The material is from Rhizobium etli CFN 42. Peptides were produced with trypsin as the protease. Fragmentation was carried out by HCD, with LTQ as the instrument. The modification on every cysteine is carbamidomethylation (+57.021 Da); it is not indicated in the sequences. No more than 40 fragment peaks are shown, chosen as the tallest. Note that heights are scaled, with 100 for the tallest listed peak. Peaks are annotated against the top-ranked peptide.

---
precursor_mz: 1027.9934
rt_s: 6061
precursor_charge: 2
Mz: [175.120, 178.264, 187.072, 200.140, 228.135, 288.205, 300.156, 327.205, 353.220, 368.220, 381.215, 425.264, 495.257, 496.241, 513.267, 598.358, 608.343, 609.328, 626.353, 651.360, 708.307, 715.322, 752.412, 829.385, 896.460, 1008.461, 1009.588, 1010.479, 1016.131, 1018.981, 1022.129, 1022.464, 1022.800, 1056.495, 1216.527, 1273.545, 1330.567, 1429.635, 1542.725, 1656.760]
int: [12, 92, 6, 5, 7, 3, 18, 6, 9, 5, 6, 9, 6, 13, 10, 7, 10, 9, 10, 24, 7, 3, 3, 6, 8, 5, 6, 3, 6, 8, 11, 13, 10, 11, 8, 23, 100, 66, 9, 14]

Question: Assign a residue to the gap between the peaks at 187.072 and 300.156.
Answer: They sit 113.084 apart, and that matches leucine or isoleucine (L/I) (residue mass 113.084).

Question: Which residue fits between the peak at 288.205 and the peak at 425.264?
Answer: The gap comes to 137.059. The residue that fits is histidine (H), residue mass 137.059.

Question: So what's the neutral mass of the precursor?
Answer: 2053.972 Da, i.e. (m/z − 1.00728) × 2.

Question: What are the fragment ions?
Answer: 1330.567 y12, 1429.635 y13, 651.360 y5, 1273.545 y11, 300.156 b3, 1656.760 y15, 496.241 b5-NH3, 175.120 y1, 1056.495 y9, 626.353 b6, 608.343 b6-H2O, 513.267 b5, 1542.725 y14, 609.328 b6-NH3, 425.264 y3, 896.460 y8, 1018.981 parent-H2O 2+, 598.358 a6, 228.135 internal NI, 187.072 b2, 327.205 internal LVN, 495.257 b5-H2O, 381.215 b4-H2O, 200.140 internal NI-CO, 752.412 y6, 715.322 y13 2+, 288.205 y2

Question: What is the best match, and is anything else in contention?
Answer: EGLVNIVGGCCGSTPEHIR, probability 99%

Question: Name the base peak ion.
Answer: The ion y12 accounts for m/z 1330.567: the last 12 residues (GGCCGSTPEHIR), charge 1+.

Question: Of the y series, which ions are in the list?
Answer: y1, y2, y3, y5, y6, y8, y9, y11, y12, y13, y14 and y15.